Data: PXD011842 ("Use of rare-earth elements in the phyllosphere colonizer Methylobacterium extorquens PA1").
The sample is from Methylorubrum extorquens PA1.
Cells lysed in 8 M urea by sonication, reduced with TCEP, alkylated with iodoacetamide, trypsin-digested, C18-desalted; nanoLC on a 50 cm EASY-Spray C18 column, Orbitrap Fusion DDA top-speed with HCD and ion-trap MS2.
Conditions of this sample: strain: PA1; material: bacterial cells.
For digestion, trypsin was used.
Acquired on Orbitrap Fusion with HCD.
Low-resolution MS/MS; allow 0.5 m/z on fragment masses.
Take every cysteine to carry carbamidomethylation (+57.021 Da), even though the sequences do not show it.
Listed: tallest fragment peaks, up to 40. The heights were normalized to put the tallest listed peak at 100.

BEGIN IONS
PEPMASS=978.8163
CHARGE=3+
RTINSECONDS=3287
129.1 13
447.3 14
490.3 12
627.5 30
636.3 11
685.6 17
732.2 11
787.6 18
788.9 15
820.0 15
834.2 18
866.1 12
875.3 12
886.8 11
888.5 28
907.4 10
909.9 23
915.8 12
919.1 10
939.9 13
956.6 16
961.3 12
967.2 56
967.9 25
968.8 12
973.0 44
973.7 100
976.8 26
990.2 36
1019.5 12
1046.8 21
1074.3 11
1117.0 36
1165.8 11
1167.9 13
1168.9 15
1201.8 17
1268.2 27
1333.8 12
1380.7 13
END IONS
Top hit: IRGVNYSISSACATSNHCIGNAAEIIR (90%)
Mods: only the fixed ones | Elemental formula: C121H200N40O41S2 | Theoretical neutral mass: 2933.4236 Da | Precursor mass error: +1.2 ppm | Bond coverage: 7 of 26 | Neutral mass: 2933.427 Da | Residues whose order the peaks leave open: I1-Y6, S7-N16, G20-A22, A23-I26
Peaks accounted for:
956.6	y9
627.5	y11++
1117.0	y21++
909.9	b17++
990.2	b18++
1046.8	b19++
1167.9	b22++
1380.7	b26++
685.6	b6-H2O
732.2	b14-H2O++